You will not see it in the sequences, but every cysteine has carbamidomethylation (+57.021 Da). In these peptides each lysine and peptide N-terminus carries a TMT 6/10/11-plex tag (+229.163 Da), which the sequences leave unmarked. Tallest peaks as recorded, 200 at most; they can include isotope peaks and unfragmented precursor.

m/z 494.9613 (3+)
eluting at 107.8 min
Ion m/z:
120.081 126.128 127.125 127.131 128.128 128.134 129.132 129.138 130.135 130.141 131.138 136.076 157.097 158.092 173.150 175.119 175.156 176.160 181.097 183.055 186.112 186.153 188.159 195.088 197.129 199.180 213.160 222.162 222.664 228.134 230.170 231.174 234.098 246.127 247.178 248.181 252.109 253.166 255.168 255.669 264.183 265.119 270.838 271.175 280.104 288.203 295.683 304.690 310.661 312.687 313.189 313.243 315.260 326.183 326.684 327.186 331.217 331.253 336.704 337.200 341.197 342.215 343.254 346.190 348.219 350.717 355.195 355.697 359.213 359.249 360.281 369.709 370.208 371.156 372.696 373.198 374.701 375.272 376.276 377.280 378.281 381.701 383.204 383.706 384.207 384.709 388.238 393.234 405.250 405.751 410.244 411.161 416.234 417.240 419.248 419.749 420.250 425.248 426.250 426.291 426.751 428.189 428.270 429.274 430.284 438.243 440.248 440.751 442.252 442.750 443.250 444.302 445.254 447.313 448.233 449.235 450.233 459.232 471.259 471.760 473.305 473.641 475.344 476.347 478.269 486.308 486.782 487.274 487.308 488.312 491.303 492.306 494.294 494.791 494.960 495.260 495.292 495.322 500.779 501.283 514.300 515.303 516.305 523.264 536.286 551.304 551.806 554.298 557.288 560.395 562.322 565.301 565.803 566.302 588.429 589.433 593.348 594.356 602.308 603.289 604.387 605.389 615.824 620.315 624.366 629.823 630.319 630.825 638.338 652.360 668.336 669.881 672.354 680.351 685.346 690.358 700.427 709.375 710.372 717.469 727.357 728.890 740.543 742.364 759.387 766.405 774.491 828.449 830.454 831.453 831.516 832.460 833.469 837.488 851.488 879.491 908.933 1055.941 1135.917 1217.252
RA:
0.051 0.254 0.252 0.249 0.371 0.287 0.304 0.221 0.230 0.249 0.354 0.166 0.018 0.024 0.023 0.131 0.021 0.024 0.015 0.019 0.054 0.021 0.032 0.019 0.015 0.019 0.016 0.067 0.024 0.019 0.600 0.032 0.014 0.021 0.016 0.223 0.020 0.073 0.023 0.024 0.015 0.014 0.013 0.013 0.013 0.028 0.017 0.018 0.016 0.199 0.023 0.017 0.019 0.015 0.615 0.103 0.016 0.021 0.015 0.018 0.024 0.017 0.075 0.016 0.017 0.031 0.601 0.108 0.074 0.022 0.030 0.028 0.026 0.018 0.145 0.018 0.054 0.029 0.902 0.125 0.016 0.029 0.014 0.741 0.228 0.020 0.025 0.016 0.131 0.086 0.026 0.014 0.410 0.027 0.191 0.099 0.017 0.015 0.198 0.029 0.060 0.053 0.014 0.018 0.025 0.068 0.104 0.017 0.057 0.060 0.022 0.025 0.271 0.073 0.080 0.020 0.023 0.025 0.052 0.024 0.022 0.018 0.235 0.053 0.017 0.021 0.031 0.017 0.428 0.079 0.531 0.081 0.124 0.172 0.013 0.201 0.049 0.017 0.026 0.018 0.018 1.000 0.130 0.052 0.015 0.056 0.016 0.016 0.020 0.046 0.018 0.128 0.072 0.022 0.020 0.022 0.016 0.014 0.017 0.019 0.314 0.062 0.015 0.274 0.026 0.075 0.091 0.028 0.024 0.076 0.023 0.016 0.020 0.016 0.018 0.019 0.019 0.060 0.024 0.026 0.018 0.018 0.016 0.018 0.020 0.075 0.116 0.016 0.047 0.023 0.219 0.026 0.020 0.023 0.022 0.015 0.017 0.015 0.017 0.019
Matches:
1. EGVHGGLIN(deam)K, very high, 99%
Modifications: deamidation on N9
Molecular formula: C60[13C]8H113N15[15N]2O19
Monoisotopic mass: 1481.8608 Da
Backbone bonds with an ion: 9 of 9
Source protein: Profilin-1 (PFN1, P07737)
Protein positions: 117-126
Order not fixed by the main ion series: none
Interpreted peaks: {"126.128": "reporter", "127.125": "reporter", "127.131": "reporter", "128.128": "reporter", "128.134": "reporter", "129.132": "reporter", "129.138": "reporter", "130.135": "reporter", "130.141": "reporter", "131.138": "reporter", "157.097": "GV internal", "195.088": "HG internal", "228.134": "GGL internal", "230.170": "intact tag", "231.174": "intact tag iso1", "252.109": "HGG internal", "326.684": "b4²⁺", "327.186": "b4²⁺ iso1", "331.217": "a1", "346.190": "b5-H2O²⁺", "355.195": "b5²⁺", "355.697": "b5²⁺ iso1", "359.213": "b1", "359.249": "y1-NH3", "374.701": "b6-H2O²⁺", "376.276": "y1", "377.280": "y1 iso1", "378.281": "y1 iso2", "383.706": "b6²⁺", "384.207": "b6²⁺ iso1", "384.709": "b6²⁺ iso2", "388.238": "a2", "416.234": "b2", "417.240": "b2 iso1", "440.248": "b7²⁺", "440.751": "b7²⁺ iso1", "487.308": "a3", "488.312": "a3 iso1", "491.303": "y2", "492.306": "y2 iso1", "494.960": "parent³⁺", "515.303": "b3", "516.305": "b3 iso1", "554.298": "b9²⁺", "604.387": "y3", "605.389": "y3 iso1", "624.366": "a4", "652.360": "b4", "717.469": "y4", "766.405": "b6", "774.491": "y5", "831.516": "y6", "851.488": "a7", "879.491": "b7"}

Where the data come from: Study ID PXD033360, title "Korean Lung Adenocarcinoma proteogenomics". Sample: Homo sapiens. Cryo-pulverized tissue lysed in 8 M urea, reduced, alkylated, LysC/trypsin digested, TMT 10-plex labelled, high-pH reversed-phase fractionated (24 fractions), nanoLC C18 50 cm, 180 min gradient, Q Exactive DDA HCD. Digestion protease: trypsin. Run on Q Exactive, fragmented with HCD.